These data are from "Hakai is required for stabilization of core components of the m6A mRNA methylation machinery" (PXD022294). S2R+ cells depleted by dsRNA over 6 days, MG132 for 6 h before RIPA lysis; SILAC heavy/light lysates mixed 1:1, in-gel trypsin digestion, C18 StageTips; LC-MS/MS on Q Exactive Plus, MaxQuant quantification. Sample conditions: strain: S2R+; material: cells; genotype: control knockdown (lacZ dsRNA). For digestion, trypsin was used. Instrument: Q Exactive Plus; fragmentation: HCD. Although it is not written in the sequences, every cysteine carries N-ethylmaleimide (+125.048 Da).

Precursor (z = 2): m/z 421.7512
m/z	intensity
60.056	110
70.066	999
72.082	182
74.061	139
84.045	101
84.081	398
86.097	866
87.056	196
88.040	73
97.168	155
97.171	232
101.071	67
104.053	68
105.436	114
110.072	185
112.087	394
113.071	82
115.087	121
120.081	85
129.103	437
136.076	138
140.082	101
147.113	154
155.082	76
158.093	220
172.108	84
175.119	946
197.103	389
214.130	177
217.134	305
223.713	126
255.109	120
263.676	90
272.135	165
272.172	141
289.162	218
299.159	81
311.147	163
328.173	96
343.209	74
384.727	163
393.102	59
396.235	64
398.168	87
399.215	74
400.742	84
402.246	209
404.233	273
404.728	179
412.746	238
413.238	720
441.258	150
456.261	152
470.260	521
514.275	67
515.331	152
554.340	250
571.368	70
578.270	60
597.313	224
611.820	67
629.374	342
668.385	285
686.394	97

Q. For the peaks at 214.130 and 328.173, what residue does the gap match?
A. The match is asparagine (N): gap 114.043, residue mass 114.043.

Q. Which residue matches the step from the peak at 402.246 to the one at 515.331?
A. Measured gap 113.085 versus residue mass 113.084: a match to leucine or isoleucine (L/I).

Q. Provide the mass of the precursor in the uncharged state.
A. Subtract 1.00728 from the m/z and multiply the result by 2: 841.488 Da.

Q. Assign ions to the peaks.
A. y1 +R (175.119), y2 +N (289.162), y3 +L (402.246), y4 +L (515.331), y5 +N (629.374), b2 +GR (214.130), b3 +N (328.173), b4 +L (441.258), b5 +L (554.340), b6 +N (668.385), y1-NH3 (158.093), y2-NH3 (272.135), y6-NH3²⁺ (384.727), b2-NH3 (197.103), b3-NH3 (311.147), precursor-H2O²⁺ (412.746), precursor-NH3²⁺ (413.238), L/I immonium (86.097), N immonium (87.056), R-NH3 immonium (112.087)

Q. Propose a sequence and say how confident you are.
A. {"GRNLLNR": "99%"}

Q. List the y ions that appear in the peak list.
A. y1, y2, y3, y4 and y5.

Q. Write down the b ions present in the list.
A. b2, b3, b4, b5 and b6.

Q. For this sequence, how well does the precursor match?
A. Calculated m/z: 421.7514; error: -0.5 ppm.